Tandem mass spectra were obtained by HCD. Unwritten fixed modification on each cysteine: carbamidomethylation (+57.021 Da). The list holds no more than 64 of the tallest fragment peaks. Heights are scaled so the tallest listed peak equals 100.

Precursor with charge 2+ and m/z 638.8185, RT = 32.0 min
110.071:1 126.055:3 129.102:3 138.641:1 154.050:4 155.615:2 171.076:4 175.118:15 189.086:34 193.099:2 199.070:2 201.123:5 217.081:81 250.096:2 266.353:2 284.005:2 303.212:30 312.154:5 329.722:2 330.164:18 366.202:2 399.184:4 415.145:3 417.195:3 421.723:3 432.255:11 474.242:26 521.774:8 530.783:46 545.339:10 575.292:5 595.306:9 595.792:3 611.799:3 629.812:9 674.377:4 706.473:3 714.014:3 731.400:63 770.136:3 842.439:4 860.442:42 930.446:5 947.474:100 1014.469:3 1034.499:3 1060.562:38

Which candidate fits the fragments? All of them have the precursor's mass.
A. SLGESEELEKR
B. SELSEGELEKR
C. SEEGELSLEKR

Pick B, SELSEGELEKR. Matched b and y ions by option: 7 for A, 16 for B and 8 for C.

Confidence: secure
Ions assigned: y1 (175.118) | a2 (189.086) | b2-H2O (199.070) | LS internal (201.123) | b2 (217.081) | y2 (303.212) | b3-H2O (312.154) | b3 (330.164) | y6++ (366.202) | b4-H2O (399.184) | b4 (417.195) | y7-H2O++ (421.723) | y3 (432.255) | y8++ (474.242) | y9-H2O++ (521.774) | y9++ (530.783) | y4 (545.339) | y10++ (595.306) | precursor-H2O++ (629.812) | y5 (674.377) | y6 (731.400) | y7-H2O (842.439) | y7 (860.442) | y8-NH3 (930.446) | y8 (947.474) | y9 (1060.562)